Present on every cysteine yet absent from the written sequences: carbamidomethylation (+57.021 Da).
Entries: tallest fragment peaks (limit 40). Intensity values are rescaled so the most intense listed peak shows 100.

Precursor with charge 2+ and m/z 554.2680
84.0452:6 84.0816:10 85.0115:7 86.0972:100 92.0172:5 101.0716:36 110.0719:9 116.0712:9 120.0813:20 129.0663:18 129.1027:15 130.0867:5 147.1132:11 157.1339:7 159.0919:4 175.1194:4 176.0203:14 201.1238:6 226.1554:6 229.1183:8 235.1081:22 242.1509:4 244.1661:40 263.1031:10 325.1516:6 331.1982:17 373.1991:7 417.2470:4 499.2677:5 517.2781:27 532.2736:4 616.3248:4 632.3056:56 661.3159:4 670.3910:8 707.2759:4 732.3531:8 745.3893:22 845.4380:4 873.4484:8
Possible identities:
  DFLAEDNGVK, confident
Mods: none
Formula: C48H74N12O18
Theoretical neutral mass: 1106.5244 Da
Mass error: -2.7 ppm
Share of listed intensity explained: 40%
Cleavages seen: 6 of 9
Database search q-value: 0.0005
Observed mass: 1106.521 Da
Explained peaks: {"imm(E-H2O)": 84.0452, "imm(K-NH3)": 84.0816, "imm(L/I)": 86.0972, "imm(F)": 120.0813, "y1-H2O": 129.1027, "y1-NH3": 130.0867, "y1": 147.1132, "a2": 235.1081, "b2": 263.1031, "y4": 417.2470, "y5": 532.2736, "y6": 661.3159, "y7": 732.3531, "y8": 845.4380}

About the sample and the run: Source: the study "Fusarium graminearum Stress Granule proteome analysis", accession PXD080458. Organism of origin: Fusarium graminearum. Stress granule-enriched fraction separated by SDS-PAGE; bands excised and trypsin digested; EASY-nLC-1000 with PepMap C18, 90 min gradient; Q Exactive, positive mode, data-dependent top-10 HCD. Recorded for this sample: extract: stress granule-enriched fraction. Digestion of the proteins employed trypsin. Data acquired on Q Exactive.